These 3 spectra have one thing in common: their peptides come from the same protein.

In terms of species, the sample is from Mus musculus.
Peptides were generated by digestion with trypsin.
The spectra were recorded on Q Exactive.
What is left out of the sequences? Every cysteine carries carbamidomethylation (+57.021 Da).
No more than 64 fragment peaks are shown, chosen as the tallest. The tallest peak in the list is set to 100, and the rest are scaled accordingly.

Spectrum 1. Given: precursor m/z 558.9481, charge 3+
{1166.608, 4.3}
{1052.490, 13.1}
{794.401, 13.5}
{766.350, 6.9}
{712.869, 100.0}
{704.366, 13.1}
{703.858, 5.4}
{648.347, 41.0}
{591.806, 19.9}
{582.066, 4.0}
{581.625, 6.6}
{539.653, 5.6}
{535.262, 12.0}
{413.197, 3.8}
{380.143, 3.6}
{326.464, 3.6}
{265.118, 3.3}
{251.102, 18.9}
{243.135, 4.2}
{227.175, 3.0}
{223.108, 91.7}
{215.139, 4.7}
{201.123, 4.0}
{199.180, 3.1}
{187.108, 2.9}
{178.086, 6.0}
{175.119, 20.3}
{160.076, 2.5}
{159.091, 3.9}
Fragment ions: 175.12: y1; 766.35: y5; 535.26: y7(2+); 591.81: y8(2+); 648.35: y9(2+); 712.87: y10(2+); 794.40: y11(2+); 251.10: b2; 380.14: b3; 1052.49: y7-NH3; 703.86: y10-H2O(2+); 223.11: a2; 199.18: internal-II-CO; 215.14: internal-EI-CO; 227.18: internal-II; 243.14: internal-EI; 159.09: Imm-W
Sequences that fit:
- SYEIIFREEFWR (near certain)

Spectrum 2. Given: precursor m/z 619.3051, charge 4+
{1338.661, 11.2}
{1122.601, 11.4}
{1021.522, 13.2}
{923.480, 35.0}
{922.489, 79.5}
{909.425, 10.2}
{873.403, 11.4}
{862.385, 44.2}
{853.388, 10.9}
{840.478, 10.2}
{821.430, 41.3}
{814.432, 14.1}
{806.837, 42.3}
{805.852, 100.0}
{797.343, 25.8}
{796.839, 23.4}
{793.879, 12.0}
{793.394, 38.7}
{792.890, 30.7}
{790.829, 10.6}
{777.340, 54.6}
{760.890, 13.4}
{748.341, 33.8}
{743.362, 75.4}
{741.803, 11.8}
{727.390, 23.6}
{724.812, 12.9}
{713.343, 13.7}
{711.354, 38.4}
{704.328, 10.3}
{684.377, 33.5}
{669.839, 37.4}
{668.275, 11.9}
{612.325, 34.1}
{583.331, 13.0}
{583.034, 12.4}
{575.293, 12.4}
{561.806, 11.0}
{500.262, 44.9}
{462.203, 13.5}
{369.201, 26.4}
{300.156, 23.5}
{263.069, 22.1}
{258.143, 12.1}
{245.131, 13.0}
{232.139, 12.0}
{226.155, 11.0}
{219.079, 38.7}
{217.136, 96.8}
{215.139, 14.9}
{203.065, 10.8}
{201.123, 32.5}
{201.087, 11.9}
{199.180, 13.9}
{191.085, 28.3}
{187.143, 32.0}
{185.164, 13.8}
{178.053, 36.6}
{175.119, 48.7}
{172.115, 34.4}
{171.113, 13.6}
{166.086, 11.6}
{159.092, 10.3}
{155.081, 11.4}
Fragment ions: 175.12: y1; 232.14: y2; 369.20: y3; 583.33: y5; 684.38: y6; 821.43: y7; 922.49: y8; 1122.60: y10; 561.81: y10(2+); 612.33: y11(2+); 1338.66: y12; 669.84: y12(2+); 743.36: y13(2+); 792.89: y14(2+); 219.08: b2; 462.20: b5; 575.29: b6; 777.34: b8; 711.35: y13-CH4SO(2+); 760.89: y14-CH4SO(2+); 155.08: b2-CH4SO; 713.34: b8-CH4SO; 191.09: a2; 258.14: internal-ASV; 793.39: y14(2+)+i
Sequences that fit:
- M[Oxidation]ASVGLSDIVM[Oxidation]DTTVTHTTIHGR (near certain)

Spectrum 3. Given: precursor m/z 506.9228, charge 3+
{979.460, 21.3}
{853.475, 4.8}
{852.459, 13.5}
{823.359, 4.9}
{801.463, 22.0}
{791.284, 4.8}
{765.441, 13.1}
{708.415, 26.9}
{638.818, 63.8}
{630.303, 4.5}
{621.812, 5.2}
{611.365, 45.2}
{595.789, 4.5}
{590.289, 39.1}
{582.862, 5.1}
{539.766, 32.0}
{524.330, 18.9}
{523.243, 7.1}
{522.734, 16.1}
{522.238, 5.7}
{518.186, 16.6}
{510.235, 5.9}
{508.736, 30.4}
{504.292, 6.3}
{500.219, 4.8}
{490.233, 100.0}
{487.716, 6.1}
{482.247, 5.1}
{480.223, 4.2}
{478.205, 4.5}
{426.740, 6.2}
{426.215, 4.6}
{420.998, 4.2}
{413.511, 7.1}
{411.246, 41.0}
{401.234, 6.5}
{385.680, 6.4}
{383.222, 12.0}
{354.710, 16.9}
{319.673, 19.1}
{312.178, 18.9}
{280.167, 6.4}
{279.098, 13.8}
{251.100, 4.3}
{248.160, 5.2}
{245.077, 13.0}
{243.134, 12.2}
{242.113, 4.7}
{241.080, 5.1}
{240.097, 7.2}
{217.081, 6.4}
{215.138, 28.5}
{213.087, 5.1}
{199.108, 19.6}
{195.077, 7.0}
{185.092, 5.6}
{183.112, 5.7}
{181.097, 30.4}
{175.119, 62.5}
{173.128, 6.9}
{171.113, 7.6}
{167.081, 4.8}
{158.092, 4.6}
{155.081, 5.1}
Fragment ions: 175.12: y1; 319.67: y5(2+); 979.46: y8; 490.23: y8(2+); 539.77: y9(2+); 590.29: y10(2+); 638.82: y11(2+); 426.22: y11(3+); 243.13: b2; 158.09: y1-NH3; 630.30: y11-NH3(2+); 215.14: a2; 171.11: internal-PT-CO; 181.10: internal-PT-H2O; 199.11: internal-PT; 217.08: internal-ED-CO; 245.08: internal-ED
Sequences that fit:
- LEPTVPEDSGRYR (near certain)
Likely co-fragmented peptide: QEYDESGPSIVHR/3 at m/z 506.24, with 312.18: y2; 411.25: y3; 524.33: y4; 611.37: y5; 708.42: y6; 765.44: y7

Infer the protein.
Basement membrane-specific heparan sulfate proteoglycan core protein (Hspg2, Q05793).